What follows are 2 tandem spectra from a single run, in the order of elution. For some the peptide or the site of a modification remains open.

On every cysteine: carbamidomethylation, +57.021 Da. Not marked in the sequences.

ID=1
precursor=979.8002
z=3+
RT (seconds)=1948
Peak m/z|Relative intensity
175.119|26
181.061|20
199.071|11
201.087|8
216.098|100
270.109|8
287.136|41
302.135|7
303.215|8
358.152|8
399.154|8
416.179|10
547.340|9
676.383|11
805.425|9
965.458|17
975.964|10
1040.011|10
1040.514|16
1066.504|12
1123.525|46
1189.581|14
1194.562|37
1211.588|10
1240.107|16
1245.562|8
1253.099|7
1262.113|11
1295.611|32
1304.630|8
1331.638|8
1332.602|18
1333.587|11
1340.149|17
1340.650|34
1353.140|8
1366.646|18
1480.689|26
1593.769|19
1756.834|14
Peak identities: nothing assigned
First choice: unidentified
Neutral mass: 2936.379 Da

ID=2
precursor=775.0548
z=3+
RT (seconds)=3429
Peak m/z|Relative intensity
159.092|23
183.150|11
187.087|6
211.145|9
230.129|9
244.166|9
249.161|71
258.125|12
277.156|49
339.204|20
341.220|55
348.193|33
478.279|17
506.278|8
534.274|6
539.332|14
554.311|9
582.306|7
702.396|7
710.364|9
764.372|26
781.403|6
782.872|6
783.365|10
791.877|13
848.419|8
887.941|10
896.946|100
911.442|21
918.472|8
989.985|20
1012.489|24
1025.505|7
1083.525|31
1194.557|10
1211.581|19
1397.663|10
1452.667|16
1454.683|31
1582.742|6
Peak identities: y5 = 539.332, y6 +Y = 702.396, y8 +SE = 918.472, b17++ = 989.985, b8-H2O = 911.442
First choice: [+43.0058]-MTPTKPMVVETFSEYPPLGR
Certainty: 0.30
Other possibilities: MTPTK[+43.0058]PMVVETFSEYPPLGR [0.05]
Neutral mass: 2322.143 Da

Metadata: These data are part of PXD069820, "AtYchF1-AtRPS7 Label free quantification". The sample derives from Arabidopsis thaliana. The sample: material: whole seedlings; time: 11 days old. Proteins were proteolysed with trypsin. Tandem mass spectra were obtained on Orbitrap Fusion Lumos by means of HCD fragmentation.